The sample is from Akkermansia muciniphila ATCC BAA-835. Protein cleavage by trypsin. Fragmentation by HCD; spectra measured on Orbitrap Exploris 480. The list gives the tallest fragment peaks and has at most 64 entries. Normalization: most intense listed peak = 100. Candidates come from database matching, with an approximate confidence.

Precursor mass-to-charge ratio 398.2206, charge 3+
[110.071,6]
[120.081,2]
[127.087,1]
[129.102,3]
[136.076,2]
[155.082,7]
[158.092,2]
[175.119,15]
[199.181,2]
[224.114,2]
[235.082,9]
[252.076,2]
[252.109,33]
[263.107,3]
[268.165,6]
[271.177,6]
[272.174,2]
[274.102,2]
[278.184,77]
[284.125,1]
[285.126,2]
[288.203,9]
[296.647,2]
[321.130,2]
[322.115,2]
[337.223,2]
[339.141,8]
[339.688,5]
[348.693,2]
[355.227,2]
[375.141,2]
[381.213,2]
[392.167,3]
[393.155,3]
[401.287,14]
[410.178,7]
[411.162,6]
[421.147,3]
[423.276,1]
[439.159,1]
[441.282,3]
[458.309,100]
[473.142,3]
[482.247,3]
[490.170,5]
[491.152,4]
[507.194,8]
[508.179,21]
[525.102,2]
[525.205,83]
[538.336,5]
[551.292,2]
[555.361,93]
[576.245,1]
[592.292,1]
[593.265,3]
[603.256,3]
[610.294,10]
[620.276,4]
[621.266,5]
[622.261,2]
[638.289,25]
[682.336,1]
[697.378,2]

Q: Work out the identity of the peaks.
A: 175.119 is y1 +R; 288.203 is y2 +I; 401.287 is y3 +I; 458.309 is y4 +G; 555.361 is y5 +P; 278.184 is y5++; 252.109 is b2 +NH; 339.141 is b3 +S; 410.178 is b4 +A; 525.205 is b5 +D; 263.107 is b5++; 638.289 is b6 +L; 158.092 is y1-NH3; 271.177 is y2-NH3; 441.282 is y4-NH3; 538.336 is y5-NH3; 235.082 is b2-NH3; 321.130 is b3-H2O; 322.115 is b3-NH3; 392.167 is b4-H2O; 393.155 is b4-NH3; 507.194 is b5-H2O; 508.179 is b5-NH3; 620.276 is b6-H2O; 621.266 is b6-NH3; 224.114 is a2; 610.294 is a6; 127.087 is int. PG-CO; 155.082 is int. PG; 268.165 is int. LPG; 274.102 is int. SAD; 411.162 is int. HSAD; 110.071 is imm H

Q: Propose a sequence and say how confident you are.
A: NHSADLPGIIR
Assignment confidence: very high